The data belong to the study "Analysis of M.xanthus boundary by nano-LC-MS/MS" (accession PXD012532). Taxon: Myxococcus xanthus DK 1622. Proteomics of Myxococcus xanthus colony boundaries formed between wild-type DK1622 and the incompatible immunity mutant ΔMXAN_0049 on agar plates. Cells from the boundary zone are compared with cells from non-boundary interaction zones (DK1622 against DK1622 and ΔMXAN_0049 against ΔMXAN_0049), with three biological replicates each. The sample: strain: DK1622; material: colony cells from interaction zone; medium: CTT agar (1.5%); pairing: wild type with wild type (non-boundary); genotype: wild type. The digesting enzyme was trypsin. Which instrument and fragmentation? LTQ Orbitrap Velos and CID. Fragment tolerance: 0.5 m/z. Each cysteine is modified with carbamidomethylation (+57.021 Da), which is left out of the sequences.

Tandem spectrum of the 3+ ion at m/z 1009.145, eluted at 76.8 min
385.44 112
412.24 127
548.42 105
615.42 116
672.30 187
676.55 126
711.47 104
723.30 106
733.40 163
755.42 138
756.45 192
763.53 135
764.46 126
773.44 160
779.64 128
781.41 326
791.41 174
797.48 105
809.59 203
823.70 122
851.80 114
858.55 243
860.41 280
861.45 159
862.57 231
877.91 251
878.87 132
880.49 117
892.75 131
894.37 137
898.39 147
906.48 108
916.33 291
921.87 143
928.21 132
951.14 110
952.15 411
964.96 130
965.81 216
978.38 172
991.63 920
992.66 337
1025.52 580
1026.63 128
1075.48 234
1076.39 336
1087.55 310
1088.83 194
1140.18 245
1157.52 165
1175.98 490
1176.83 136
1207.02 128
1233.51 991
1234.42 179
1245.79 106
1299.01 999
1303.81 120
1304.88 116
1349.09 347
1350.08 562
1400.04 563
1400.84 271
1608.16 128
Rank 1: LNTTMDAETFAEGAETQKPLIETEETR
Assignment confidence: confident
Elemental formula: C127H205N33O50S
Calculated mass: 3024.4234 Da
Explained intensity: 34%
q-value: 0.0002
Order not fixed by the main ion series: L1-N2, E8-A11, G13-E15, T16-K18, P19-R27
Interpreted peaks: y23++ (1299.01); y22++ (1233.51); y25++ (1400.04); y21++ (1175.98); y24++ (1349.09); y9+ (1087.55); y16++ (916.33); y7-NH3+ or y23-H2O+++ (860.41); y20++ (1140.18); y19++ or b20++ (1075.48); b15++ (791.41); b4-H2O+ (412.24); y15++ (851.80)